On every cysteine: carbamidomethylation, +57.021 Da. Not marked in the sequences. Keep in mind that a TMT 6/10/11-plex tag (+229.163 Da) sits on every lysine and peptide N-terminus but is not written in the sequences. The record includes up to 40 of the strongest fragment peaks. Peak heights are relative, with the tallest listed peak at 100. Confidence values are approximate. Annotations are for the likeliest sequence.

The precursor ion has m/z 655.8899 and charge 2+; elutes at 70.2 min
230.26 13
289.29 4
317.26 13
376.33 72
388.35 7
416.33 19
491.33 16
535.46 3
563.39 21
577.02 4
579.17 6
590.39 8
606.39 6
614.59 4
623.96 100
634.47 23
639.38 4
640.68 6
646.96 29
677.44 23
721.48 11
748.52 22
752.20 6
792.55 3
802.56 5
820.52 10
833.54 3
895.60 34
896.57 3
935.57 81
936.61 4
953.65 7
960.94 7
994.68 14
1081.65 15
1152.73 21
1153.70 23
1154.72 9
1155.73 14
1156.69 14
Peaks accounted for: {"y1 +K": 376.33, "y2 +D": 491.33, "y3 +V": 590.39, "y4 +S": 677.44, "y5 +A": 748.52, "y6 +F": 895.60, "y7 +V": 994.68, "b1 +S": 317.26, "b2 +V": 416.33, "b3 +F": 563.39, "b4 +A": 634.47, "b5 +S": 721.48, "b6 +V": 820.52, "b7 +D": 935.57, "b6-18": 802.56, "a1": 289.29, "a2": 388.35, "a3": 535.46, "a4": 606.39, "a6": 792.55, "precursor-18^2": 646.96, "y6 isotope": 896.57, "b7 isotope": 936.61}
Candidates, best first:
#1 SVFASVDK: 99%
Modifications: only the fixed ones | Monoisotopic mass: 1309.7647 Da | Explained intensity: 63% | Source protein: Protein CLEC16A (CLEC16A, Q2KHT3) | Precursor neutral mass: 1309.765 Da | Order taken from the database: none

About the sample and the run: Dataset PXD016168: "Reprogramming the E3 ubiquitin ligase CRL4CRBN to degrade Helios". Organism of origin: Homo sapiens. Sample conditions: run type: fraction series; strain: Jurkat; material: cells; health: T-cell acute lymphoblastic leukemia cell line; time: 4 hours; tmt channels: vehicle (DMSO) x3, ALV1 1 µM, ALV2 1 µM; fraction: 11. Protease used: trypsin. The fragmentation method was CID, and the measurements were made on Orbitrap Fusion Lumos. Low-resolution MS/MS; allow 0.5 m/z on fragment masses.